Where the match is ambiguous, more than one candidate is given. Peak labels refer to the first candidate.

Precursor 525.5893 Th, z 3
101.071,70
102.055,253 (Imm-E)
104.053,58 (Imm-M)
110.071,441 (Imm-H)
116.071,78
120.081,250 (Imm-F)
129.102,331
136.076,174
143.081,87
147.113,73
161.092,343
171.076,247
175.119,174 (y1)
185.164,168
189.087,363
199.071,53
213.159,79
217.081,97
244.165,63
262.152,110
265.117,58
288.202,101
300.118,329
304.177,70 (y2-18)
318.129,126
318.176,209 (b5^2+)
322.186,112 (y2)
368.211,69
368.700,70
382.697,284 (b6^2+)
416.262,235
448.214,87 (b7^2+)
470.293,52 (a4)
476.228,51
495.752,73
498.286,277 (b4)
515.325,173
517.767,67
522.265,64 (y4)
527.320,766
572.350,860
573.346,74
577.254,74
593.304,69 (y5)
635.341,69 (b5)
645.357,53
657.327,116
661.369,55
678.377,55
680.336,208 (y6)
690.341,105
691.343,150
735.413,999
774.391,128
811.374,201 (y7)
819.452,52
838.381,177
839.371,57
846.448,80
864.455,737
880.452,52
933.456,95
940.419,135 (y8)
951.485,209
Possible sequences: {"RIPMHEMSAAEFR": 0.99}
Formula: C67H107N21O19S2; Theoretical neutral mass: 1573.7494 Da; Mass error: -2.1 ppm; Explained intensity: 26%; Cleavages seen: 8 of 12; Precursor neutral mass: 1573.746 Da; Residues the ladder does not order: R1-M4, A10-E11

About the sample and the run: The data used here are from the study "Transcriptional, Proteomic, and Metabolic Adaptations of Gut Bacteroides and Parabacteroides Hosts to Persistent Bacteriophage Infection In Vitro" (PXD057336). Proteolysis was carried out with trypsin. Spectra from Orbitrap Exploris 480, fragmentation method HCD.